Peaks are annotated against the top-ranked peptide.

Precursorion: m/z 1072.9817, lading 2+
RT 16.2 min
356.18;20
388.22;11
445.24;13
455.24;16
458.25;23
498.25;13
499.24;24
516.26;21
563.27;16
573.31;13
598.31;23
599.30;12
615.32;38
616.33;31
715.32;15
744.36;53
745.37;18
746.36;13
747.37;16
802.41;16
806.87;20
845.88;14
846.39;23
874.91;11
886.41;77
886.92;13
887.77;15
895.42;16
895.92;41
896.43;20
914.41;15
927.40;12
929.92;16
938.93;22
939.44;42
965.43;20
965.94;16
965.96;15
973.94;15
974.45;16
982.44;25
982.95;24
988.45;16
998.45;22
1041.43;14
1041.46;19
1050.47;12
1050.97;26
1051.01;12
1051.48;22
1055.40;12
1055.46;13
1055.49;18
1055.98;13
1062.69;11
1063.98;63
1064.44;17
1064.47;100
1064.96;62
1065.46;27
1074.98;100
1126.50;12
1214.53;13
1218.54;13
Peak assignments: precursor-H2O 2+ 1064.47, b8 744.36, b7 615.32, b6-NH3 499.24, b7-NH3 598.31, y10 998.45, b6 516.26, y3 356.18, y20 2+ 965.43, b8 iso1 745.37, y4 455.24, b10-H2O 914.41, b5 445.24, b13 1218.54, b6-H2O 498.25, y6 599.30, y11 1126.50, y9 927.40, b4 388.22
Suggested sequence: TNATGAVESTSQAGDRGSVSSY
Match probability: 0.99
Competing matches: none
Formula: C85H137N27O38
Theoretical neutral mass: 2143.9618 Da
Mass error: -6.0 ppm
Share of listed intensity explained: 30%
Bonds covered: 12 of 21
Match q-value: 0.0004
Measured neutral mass: 2143.949 Da
Residues whose order the peaks leave open: T1-N2, A3-T4, S9-S11, G14-R16, G17-S18, S20-Y22

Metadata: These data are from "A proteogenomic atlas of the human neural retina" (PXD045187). Taxonomy: Homo sapiens. Proteolysis: chymotrypsin. Mass spectrometer used: timsTOF Pro 2. Fragments were measured at unit resolution, so match them within 0.5 m/z.